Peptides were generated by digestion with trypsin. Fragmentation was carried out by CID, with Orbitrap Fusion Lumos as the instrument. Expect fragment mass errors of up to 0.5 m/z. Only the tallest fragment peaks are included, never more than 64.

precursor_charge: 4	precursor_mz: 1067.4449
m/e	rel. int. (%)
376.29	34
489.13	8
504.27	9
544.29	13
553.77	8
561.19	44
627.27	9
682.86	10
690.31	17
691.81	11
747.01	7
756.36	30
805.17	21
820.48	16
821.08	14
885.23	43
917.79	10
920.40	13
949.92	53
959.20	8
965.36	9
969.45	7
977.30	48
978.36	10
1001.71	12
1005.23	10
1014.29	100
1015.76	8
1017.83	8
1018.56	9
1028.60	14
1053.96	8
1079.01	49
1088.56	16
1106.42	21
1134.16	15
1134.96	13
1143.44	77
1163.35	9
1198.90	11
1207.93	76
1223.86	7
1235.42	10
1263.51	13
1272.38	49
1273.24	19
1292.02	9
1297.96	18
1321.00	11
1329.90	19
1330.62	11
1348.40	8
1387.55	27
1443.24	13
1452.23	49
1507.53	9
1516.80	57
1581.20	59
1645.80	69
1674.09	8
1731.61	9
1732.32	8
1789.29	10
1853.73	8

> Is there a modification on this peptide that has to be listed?
Yes, this peptide carries a TMT 6/10/11-plex tag on the N-terminus, a TMT 6/10/11-plex tag on K3, phosphorylation on T4 and a TMT 6/10/11-plex tag on K29.

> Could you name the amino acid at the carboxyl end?
Lysine (K).

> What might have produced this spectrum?
(tmt)-NLK(tmt)T(ph)EEEEEEEEEEEEDDEEEEGDDEGQK(tmt) (high, 99%)

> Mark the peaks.
y1 (376.29); y7 2+ (489.13); y2 (504.27); y3-NH3 (544.29); y8 2+ (553.77); y3 (561.19); b6 2+ (627.27); y10 2+ or b7-H2O 2+ (682.86); y4 (690.31); b7 2+ (691.81); b8 2+ (756.36); y5 (805.17); b9 2+ (821.08); b10 2+ (885.23); y14-H2O 2+ (917.79); y6 (920.40); b11 2+ (949.92); y7-H2O (959.20); b12-H3PO4 2+ (965.36); y7 (977.30); y7 isotope (978.36); b12 2+ (1014.29); b13 2+ (1079.01); y8 (1106.42); b14 2+ (1143.44); b15-H2O 2+ (1198.90); b15 2+ (1207.93); b16-H3PO4 2+ (1223.86); y9 (1235.42); b16-H2O 2+ (1263.51); b16 2+ (1272.38); b17-H2O 2+ (1321.00); b17 2+ (1329.90); b18 2+ (1387.55); y22 2+ or b19-H2O 2+ (1443.24); b19 2+ (1452.23); y23 2+ or b20-H2O 2+ (1507.53); b20 2+ (1516.80); b21 2+ (1581.20); b22 2+ (1645.80); b23 2+ (1674.09); b24 2+ (1731.61); b25 2+ (1789.29); b26 2+ (1853.73)